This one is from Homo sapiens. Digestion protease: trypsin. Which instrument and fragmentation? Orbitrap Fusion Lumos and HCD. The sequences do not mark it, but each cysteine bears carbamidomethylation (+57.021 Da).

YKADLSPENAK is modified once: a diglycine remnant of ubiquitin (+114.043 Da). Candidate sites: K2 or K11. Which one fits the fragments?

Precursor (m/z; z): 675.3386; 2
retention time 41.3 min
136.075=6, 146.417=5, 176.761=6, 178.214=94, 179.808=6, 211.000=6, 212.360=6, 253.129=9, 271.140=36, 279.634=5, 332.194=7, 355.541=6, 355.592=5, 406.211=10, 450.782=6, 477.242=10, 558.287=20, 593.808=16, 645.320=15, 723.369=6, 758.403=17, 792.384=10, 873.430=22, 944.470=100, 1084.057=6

The modification sits at K2, so the peptide is YK(gg)ADLSPENAK. y_5 at 558.287, y_8 at 873.430 and y_9 at 944.470 can be matched with the modification on K2, but not with it on K11.

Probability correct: 0.99
Peak identities: imm. Y at 136.075, y_3 at 332.194, b_2 at 406.211, b_3 at 477.242, y_5 at 558.287, y_10++ at 593.808, y_6 at 645.320, y_7 at 758.403, b_6 at 792.384, y_8 at 873.430, y_9 at 944.470